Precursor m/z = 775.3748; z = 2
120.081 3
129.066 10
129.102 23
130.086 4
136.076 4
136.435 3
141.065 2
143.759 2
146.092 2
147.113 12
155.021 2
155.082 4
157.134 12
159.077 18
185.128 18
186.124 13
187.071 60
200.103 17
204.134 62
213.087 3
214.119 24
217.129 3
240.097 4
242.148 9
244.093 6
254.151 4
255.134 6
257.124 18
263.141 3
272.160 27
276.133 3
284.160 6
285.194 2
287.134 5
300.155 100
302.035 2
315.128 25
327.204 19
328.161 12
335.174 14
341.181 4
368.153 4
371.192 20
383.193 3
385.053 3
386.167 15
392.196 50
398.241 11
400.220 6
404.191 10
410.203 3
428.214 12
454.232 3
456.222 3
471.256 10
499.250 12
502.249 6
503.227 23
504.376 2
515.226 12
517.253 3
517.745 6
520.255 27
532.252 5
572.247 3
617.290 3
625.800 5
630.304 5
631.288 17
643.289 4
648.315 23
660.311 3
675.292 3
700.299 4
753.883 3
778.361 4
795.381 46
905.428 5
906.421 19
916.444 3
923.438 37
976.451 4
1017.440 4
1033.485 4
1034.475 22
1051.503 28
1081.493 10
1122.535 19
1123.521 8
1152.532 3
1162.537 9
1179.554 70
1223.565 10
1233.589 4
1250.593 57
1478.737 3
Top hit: DAIAGAQQFQQGMGK, probability 0.99
Modifications: none; Monoisotopic mass: 1548.7355 Da; Precursor error: -0.3 ppm; Bonds covered: 13 of 14; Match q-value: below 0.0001; Species: Nematostella vectensis; Observed mass: 1548.735 Da; Order taken from the database: D1-A2
Ions assigned:
- y_1, 147.11
- y_2, 204.13
- y_3, 335.17
- y_4, 392.20
- y_5, 520.26
- y_6, 648.32
- y_7, 795.38
- y_8, 923.44
- y_9, 1051.50
- y_10, 1122.54
- y_11, 1179.55
- y_12, 1250.59
- y_12^2+, 625.80
- b_2, 187.07
- b_3, 300.16
- b_4, 371.19
- b_5, 428.21
- b_6, 499.25
- y_1-H2O, 129.10
- y_1-NH3, 130.09
- y_2-H2O, 186.12
- y_5-NH3, 503.23
- y_6-NH3, 631.29
- y_7-NH3, 778.36
- y_8-NH3, 906.42
- y_9-NH3, 1034.48
- y_9-NH3^2+, 517.75
- y_11-NH3, 1162.54
- y_12-NH3^2+, 617.29
- b_5-H2O, 410.20
- a_2, 159.08
- a_3, 272.16
- a_5, 400.22
- a_6, 471.26
- internal AG, 129.07
- internal AI-CO, 157.13
- internal AI, 185.13
- internal AQ, 200.10
- internal IAG, 242.15
- internal QQ, 257.12
- internal QF, 276.13
- internal AQQ, 328.16
- internal QQF, 404.19
- internal QQFQ, 532.25
- Imm-F, 120.08

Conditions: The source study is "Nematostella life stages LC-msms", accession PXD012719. Source species: Nematostella vectensis. Proteolysis was carried out with trypsin. Fragmentation was carried out by HCD, with Q Exactive as the instrument.